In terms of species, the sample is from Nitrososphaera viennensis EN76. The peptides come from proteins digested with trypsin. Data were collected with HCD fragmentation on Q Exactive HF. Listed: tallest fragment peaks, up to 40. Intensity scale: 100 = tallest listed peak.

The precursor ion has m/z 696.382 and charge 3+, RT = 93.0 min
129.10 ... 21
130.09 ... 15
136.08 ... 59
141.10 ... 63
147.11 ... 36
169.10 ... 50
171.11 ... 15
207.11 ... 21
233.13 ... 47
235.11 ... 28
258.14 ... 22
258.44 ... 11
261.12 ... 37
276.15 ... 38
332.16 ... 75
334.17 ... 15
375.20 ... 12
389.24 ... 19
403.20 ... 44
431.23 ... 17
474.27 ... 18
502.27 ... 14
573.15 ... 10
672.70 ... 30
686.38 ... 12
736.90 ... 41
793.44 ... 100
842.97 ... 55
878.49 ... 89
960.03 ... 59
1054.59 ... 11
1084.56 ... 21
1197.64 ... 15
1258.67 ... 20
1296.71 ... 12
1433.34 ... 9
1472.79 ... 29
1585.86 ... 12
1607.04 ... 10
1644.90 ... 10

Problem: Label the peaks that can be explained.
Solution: 129.10 is y1-H2O+ | 130.09 is y1-NH3+ | 136.08 is immonium Y | 141.10 is a2+ | 147.11 is y1+ | 169.10 is b2+ | 171.11 is internal AV | 207.11 is internal YA-CO | 233.13 is internal PY-CO | 235.11 is internal YA | 258.14 is y2-H2O+ | 261.12 is internal PY | 276.15 is y2+ | 332.16 is b3+ | 334.17 is internal YAV | 375.20 is a4+ | 389.24 is y3+ | 403.20 is b4+ | 431.23 is internal PYAV | 474.27 is a5+ | 502.27 is b5+ | 672.70 is y17+++ | 686.38 is y11++ | 736.90 is y12++ | 793.44 is y13++ | 842.97 is y14++ | 878.49 is y15++ | 960.03 is y16++ | 1258.67 is y10+ | 1472.79 is y12+ | 1585.86 is y13+

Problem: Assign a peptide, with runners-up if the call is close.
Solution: APYAVITLENIRDEIIEK, 0.99